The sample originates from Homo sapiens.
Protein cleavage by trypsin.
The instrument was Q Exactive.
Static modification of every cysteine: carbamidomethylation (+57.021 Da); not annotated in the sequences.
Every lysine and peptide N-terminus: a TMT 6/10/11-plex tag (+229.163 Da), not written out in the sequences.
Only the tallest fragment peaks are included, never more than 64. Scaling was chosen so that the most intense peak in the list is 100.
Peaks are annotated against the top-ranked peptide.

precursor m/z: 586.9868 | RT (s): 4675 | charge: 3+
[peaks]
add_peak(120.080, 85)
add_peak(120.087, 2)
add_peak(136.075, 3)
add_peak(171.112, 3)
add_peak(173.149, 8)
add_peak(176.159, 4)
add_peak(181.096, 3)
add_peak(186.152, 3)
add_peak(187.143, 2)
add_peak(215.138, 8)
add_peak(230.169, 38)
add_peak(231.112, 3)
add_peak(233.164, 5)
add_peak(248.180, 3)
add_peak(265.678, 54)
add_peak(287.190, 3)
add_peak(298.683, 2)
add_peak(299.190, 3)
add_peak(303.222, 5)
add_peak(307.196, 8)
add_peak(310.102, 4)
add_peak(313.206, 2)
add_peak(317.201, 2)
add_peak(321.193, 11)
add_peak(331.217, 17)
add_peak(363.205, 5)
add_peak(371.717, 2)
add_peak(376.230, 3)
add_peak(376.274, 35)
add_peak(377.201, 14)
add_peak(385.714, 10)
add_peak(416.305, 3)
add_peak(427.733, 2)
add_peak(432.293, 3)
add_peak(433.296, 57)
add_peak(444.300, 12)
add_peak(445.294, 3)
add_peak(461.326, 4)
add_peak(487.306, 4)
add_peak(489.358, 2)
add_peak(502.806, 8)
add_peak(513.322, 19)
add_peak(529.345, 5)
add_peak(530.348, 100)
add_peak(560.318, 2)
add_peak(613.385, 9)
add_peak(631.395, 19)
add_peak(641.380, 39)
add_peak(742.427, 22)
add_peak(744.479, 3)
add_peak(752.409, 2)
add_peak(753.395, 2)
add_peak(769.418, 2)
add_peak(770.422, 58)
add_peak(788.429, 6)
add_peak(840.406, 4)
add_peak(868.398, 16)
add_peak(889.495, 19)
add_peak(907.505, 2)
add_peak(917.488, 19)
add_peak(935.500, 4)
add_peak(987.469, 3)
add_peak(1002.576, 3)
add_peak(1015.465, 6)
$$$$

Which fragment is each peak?
376.27 = y(1) +K, 433.30 = y(2) +G, 530.35 = y(3) +P, 265.68 = y(3)^2, 631.40 = y(4) +T, 744.48 = y(5) +L, 331.22 = b(1) +T, 444.30 = b(2) +I, 868.40 = b(5) +S(ph)QE, 1015.47 = b(6) +F, 613.39 = y(4)-18, 307.20 = y(4)-18^2, 1002.58 = y(7)-18, 513.32 = b(3)-98, 641.38 = b(4)-98, 770.42 = b(5)-98, 917.49 = b(6)-98, 303.22 = a(1), 416.31 = a(2), 840.41 = a(5), 987.47 = a(6), 187.14 = internal LT-28, 215.14 = internal LT, 120.08 = immonium F, 230.17 = cleaved tag

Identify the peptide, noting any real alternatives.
{"TIS(ph)QEFLTPGK": "almost certain, 99%"}

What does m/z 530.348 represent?
mz=530.348; ion=y(3); description=the last 3 residues (PGK), charge 1+